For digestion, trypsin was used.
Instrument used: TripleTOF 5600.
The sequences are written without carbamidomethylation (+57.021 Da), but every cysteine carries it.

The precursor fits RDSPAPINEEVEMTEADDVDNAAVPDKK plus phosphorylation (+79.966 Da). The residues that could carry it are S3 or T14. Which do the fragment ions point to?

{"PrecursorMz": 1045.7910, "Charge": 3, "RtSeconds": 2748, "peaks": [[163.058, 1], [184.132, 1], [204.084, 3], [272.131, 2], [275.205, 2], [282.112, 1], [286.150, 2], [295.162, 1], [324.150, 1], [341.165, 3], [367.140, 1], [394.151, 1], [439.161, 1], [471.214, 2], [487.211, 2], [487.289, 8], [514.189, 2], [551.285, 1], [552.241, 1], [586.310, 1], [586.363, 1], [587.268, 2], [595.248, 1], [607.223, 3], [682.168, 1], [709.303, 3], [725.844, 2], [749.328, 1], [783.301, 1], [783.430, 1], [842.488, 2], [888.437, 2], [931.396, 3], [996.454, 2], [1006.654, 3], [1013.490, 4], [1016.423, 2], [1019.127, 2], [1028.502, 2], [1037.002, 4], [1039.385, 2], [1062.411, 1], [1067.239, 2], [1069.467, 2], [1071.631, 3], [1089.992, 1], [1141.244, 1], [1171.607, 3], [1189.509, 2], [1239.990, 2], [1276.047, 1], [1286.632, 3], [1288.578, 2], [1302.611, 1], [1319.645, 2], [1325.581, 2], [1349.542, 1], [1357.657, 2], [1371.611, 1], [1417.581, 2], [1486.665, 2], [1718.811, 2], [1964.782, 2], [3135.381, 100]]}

Compatible with b5 at 607.223, b12^2+ at 709.303 and b8 at 931.396: S3. Not compatible: T14. The position is S3, as in RDS(+79.97)PAPINEEVEMTEADDVDNAAVPDKK.

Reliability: 0.90
Peak identities: 272.13 b2 | 275.21 y2 | 487.29 y4 | 586.31 y11^2+ | 586.36 y5 | 595.25 b10^2+ | 607.22 b5 | 709.30 b12^2+ | 725.84 b13-98^2+ | 842.49 y8 | 931.40 b8 | 1171.61 y11 | 1189.51 b10 | 1239.99 b22^2+ | 1276.05 b24-98^2+ | 1286.63 y12 | 1288.58 b11 | 1319.65 b12-98 | 1357.66 y13 | 1417.58 b12 | 1718.81 y16 | 1964.78 b17 | 3135.38 parent